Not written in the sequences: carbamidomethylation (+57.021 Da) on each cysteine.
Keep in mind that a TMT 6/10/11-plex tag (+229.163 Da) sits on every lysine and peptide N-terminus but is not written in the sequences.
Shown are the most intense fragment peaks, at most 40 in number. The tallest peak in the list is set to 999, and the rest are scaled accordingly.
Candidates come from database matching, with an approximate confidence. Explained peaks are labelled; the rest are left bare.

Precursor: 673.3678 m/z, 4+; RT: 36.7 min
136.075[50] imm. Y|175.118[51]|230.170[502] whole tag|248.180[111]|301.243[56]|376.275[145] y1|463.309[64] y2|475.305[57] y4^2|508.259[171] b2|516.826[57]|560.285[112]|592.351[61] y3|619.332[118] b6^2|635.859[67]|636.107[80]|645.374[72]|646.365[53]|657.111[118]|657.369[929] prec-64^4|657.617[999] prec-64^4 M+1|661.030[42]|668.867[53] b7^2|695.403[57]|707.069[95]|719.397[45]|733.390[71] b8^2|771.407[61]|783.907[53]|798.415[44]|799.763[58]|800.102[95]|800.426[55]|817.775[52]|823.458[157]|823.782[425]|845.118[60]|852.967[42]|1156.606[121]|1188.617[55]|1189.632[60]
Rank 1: YDGKWEVEEM[Oxidation]KESK
Reliability: highly likely
Intensity explained: 58% | Bonds covered: 8 of 13 | Protein: Calnexin (CANX, P27824) | Location: 100-113 | Precursor neutral mass: 2689.442 Da | Order not shown by the fragments: Y1-D2, G3-E6, E9-M10

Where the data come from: The sample comes from Homo sapiens. The sample: strain: SaOS-2; material: osteosarcoma cells; tmt mix: MST4 overexpression and empty vector control, three replicates each. The protein sample was treated with trypsin for digestion. For these measurements the instrument was Orbitrap Fusion and fragmentation was done by HCD.